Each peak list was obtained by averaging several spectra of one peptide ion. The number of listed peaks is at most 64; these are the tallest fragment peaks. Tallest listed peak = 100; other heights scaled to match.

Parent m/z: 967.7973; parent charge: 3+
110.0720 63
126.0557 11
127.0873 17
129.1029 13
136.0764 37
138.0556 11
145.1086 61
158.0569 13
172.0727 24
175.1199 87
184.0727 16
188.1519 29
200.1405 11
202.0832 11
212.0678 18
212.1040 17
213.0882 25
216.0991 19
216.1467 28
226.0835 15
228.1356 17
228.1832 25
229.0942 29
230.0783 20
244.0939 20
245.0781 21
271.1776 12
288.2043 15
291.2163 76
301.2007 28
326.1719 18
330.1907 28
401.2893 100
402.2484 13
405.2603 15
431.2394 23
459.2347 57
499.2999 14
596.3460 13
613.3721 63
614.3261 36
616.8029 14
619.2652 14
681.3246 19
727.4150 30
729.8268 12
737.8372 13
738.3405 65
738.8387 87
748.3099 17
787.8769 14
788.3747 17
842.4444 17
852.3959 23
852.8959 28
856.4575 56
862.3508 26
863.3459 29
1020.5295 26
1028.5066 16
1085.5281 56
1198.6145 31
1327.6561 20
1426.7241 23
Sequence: [iTRAQ4plex]-ANEC[Carbamidomethyl]ENPK[iTRAQ4plex]EDVELGGDENPDIIR
Confidence in the match: 99%
Chemical formula: C114[13C]6H193N33[15N]2O46S; Intensity explained: 73%; Bond coverage: 17 of 22
Peaks accounted for:
m/z 175.1199: y1
m/z 288.2043: y2
m/z 401.2893: y3
m/z 613.3721: y5
m/z 727.4150: y6
m/z 856.4575: y7
m/z 1028.5066: y9
m/z 1085.5281: y10
m/z 1198.6145: y11
m/z 1327.6561: y12
m/z 1426.7241: y13
m/z 1020.5295: y17++
m/z 216.1467: b1
m/z 330.1907: b2
m/z 459.2347: b3
m/z 619.2652: b4
m/z 748.3099: b5
m/z 862.3508: b6
m/z 738.3405: b10++
m/z 787.8769: b11++
m/z 852.3959: b12++
m/z 271.1776: y2-NH3
m/z 596.3460: y5-NH3
m/z 729.8268: b10-NH3++
m/z 188.1519: a1
m/z 431.2394: a3
m/z 212.1040: int NP
m/z 213.0882: int PD
m/z 216.0991: int NE-CO
m/z 226.0835: int NE-H2O
m/z 228.1356: int LGG
m/z 230.0783: int GGD
m/z 244.0939: int NE
m/z 245.0781: int ED
m/z 326.1719: int PDI
m/z 402.2484: int K[iTRAQ4plex]E
m/z 499.2999: int PK[iTRAQ4plex]E
m/z 614.3261: int PK[iTRAQ4plex]ED
m/z 842.4444: int PK[iTRAQ4plex]EDVE
m/z 145.1086: tag ion
m/z 738.8387: b10++ M+1
m/z 788.3747: b11++ M+1
m/z 852.8959: b12++ M+1

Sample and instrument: Organism: Plasmodium falciparum. The method of fragmentation was HCD.